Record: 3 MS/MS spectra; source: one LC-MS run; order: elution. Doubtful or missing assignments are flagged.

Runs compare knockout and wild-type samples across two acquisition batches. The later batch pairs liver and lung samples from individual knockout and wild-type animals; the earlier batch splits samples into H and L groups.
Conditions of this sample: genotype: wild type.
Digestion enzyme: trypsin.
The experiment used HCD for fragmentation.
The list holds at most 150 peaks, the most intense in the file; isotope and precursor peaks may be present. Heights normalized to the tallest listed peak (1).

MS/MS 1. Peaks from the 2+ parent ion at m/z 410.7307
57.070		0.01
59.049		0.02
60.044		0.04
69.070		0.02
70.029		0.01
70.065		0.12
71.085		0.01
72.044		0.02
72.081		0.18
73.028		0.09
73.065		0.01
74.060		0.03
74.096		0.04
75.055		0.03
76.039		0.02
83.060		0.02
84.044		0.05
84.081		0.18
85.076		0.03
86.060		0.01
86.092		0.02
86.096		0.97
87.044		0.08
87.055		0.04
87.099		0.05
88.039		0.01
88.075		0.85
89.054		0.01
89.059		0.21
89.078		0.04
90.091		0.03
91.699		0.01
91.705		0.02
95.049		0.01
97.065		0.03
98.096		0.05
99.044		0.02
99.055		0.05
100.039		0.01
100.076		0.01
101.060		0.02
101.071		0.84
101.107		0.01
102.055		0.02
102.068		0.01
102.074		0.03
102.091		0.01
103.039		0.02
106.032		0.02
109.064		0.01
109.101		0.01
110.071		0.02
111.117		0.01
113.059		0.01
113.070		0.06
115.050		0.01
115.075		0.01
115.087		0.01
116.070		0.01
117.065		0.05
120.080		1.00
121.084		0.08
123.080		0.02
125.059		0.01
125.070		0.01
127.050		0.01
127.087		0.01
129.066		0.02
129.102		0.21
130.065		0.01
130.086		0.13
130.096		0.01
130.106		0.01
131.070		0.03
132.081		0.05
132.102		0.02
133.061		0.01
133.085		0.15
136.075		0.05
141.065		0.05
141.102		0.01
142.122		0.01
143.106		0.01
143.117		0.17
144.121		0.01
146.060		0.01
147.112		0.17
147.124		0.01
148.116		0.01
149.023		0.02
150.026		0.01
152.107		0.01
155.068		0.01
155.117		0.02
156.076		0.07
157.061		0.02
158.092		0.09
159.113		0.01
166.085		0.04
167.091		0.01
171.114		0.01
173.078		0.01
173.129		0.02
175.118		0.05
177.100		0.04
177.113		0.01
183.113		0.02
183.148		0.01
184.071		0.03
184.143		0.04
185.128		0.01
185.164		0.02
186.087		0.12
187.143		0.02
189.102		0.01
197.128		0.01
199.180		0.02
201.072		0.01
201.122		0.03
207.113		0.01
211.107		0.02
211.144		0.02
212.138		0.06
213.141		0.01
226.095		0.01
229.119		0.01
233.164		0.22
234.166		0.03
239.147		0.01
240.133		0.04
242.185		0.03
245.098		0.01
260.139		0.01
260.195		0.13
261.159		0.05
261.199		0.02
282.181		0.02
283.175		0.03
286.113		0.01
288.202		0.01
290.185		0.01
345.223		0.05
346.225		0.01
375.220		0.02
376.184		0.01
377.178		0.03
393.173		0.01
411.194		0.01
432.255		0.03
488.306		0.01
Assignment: [Carbamidomethyl]-AGFLDLK
Assignment confidence: 70%
Peak identities: 84.08 imm(K-NH3), 86.10 imm(L/I), 87.10 imm(L/I) isotope, 88.04 imm(D), 101.07 a1, 101.11 imm(K), 120.08 imm(F), 121.08 imm(F) isotope, 129.07 b1, 129.10 y1-H2O, 130.09 y1-NH3, 147.11 y1, 148.12 y1 isotope, 158.09 a2, 186.09 b2, 201.12 internal LD-CO, 229.12 internal LD, 233.16 internal FL-CO, 234.17 internal FL-CO isotope, 242.19 y2-H2O, 260.20 y2, 261.16 internal FL, 261.20 y2 isotope, 375.22 y3, 376.18 internal FLD, 488.31 y4

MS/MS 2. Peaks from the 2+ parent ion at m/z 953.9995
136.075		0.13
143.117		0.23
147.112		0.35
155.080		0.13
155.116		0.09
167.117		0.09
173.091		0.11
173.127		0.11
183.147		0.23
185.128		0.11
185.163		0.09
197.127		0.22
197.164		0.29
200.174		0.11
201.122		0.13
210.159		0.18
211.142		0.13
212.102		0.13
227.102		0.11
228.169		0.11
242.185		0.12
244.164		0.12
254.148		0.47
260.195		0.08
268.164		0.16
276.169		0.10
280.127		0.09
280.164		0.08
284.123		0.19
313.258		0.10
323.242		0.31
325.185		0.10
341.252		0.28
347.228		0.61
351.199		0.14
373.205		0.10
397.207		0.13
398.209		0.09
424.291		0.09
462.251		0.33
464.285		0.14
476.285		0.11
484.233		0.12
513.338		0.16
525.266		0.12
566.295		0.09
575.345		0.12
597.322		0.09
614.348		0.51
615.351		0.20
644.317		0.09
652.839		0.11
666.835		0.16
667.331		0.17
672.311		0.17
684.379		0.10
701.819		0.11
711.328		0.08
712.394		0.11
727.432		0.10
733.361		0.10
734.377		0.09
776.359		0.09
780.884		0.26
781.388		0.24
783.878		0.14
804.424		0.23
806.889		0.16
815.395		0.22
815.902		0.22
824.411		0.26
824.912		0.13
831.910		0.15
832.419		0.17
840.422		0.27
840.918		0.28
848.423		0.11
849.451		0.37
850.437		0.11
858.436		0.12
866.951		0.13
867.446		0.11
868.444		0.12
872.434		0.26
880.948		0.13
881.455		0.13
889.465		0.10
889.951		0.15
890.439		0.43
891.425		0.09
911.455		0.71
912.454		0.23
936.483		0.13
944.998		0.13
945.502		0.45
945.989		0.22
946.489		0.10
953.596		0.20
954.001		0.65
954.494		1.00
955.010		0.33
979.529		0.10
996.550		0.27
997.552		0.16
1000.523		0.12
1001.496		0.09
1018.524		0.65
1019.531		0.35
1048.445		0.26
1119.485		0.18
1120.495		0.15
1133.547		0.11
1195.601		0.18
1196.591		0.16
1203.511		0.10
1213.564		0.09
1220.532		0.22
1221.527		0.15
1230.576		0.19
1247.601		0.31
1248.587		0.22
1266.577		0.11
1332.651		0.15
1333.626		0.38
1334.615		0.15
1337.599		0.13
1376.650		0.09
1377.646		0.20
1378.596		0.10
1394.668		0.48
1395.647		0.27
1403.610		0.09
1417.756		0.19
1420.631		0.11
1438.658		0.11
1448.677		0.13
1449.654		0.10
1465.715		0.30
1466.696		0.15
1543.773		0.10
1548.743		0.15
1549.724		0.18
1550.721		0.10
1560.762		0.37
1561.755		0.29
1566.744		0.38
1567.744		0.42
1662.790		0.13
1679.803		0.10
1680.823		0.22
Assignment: KVITAFNDGLNHLDSLK with a sodium ion in place of a proton (+21.982 Da); the site is not settled
Assignment confidence: 90%
Peak identities: 147.11 y1, 155.08 internal TA-H2O, 173.09 internal TA, 173.13 internal SL-CO, 200.17 a2, 201.12 internal SL, 210.16 b2-H2O, 211.14 b2-NH3, 228.17 b2, 242.19 y2-H2O, 260.20 y2, 313.26 a3, 323.24 b3-H2O, 341.25 b3, 347.23 y3, 424.29 b4-H2O, 462.25 y4, 513.34 b5, 575.35 y5, 666.84 b12++, 667.33 b12++ isotope, 712.39 y6, 733.36 y13++, 780.88 b14++, 781.39 b14++ isotope, 783.88 y14++, 815.40 b15-H2O++, 815.90 b15-H2O++ isotope, 824.41 b15++, 824.91 b15++ isotope, 831.91 y15-NH3++, 832.42 y15-NH3++ isotope, 840.42 y15++, 840.92 y15++ isotope, 872.43 b16-NH3++, 880.95 b16++, 881.46 b16++ isotope, 889.95 y16++, 911.46 b8, 912.45 b8 isotope, 945.00 prec-H2O++, 945.50 prec-NH3++, 954.00 prec++, 979.53 y9-NH3, 996.55 y9, 997.55 y9 isotope, 1133.55 y10, 1195.60 b11, 1230.58 y11-NH3, 1247.60 y11, 1332.65 b12, 1376.65 y12-H2O, 1377.65 y12-NH3, 1394.67 y12, 1448.68 y13-NH3, 1465.72 y13, 1543.77 b14-NH3, 1548.74 y14-H2O, 1549.72 y14-NH3, 1550.72 y14-NH3 isotope, 1560.76 b14, 1561.76 b14 isotope, 1566.74 y14, 1567.74 y14 isotope, 1662.79 y15-NH3, 1679.80 y15

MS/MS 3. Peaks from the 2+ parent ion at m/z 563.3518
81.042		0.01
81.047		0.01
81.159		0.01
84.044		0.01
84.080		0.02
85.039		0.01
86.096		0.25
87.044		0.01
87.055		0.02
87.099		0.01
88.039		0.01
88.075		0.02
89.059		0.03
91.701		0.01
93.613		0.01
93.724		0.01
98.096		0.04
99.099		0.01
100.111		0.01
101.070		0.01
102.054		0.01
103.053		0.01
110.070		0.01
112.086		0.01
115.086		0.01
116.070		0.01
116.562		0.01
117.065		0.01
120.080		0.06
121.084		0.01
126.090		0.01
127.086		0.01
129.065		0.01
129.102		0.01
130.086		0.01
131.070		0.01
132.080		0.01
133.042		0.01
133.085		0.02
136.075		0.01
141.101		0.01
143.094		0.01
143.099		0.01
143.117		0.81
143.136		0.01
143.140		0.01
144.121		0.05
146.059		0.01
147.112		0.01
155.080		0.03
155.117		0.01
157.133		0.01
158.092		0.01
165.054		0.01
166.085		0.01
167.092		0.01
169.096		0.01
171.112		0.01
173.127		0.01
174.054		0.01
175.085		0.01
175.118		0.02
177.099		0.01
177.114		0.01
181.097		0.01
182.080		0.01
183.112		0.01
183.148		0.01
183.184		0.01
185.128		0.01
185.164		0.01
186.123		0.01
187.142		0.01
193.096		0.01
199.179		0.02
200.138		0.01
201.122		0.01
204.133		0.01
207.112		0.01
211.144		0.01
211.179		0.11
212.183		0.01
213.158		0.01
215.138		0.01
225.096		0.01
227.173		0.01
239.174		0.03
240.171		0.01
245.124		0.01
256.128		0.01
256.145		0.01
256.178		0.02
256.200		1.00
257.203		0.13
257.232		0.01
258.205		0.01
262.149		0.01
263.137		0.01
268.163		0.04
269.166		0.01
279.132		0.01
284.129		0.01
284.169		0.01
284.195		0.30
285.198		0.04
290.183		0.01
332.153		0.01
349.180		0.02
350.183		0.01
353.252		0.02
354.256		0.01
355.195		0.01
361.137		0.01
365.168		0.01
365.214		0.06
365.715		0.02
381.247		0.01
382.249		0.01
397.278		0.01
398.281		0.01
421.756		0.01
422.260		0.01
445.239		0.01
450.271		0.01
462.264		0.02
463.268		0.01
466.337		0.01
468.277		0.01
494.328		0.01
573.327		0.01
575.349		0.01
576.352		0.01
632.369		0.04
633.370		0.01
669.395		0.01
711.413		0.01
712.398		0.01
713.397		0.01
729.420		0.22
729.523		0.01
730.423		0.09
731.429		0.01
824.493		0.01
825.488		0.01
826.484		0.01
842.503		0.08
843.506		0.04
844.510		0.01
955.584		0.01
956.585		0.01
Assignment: [Carbamidomethyl]-LILPGLISSR
Assignment confidence: 70%
Peak identities: 86.10 imm(L/I), 87.10 imm(L/I) isotope, 112.09 imm(R-NH3), 127.09 internal PG-CO, 143.12 a1, 144.12 a1 isotope, 155.08 internal PG, 158.09 y1-NH3, 171.11 b1, 173.13 internal IS-CO, 175.12 y1, 183.11 internal IS-H2O, 183.15 internal LP-CO, 199.18 internal IL-CO, 201.12 internal IS, 211.14 internal LP, 227.17 internal IL, 245.12 y2-NH3, 256.20 a2, 257.20 a2 isotope, 258.21 a2 2nd isotope, 262.15 y2, 268.16 internal LPG, 269.17 internal LPG isotope, 284.20 b2, 285.20 b2 isotope, 332.15 y3-NH3, 349.18 y3, 350.18 y3 isotope, 365.21 y7++, 365.72 y7++ isotope, 381.25 internal ILPG, 382.25 internal ILPG isotope, 397.28 b3, 398.28 b3 isotope, 421.76 y8++, 422.26 y8++ isotope, 445.24 y4-NH3, 462.26 y4, 463.27 y4 isotope, 466.34 a4, 468.28 internal PGLIS, 494.33 b4, 575.35 y5, 576.35 y5 isotope, 632.37 y6, 633.37 y6 isotope, 711.41 y7-H2O, 712.40 y7-NH3, 713.40 y7-NH3 isotope, 729.42 y7, 730.42 y7 isotope, 731.43 y7 2nd isotope, 824.49 y8-H2O, 842.50 y8, 843.51 y8 isotope, 844.51 y8 2nd isotope, 955.58 y9, 956.59 y9 isotope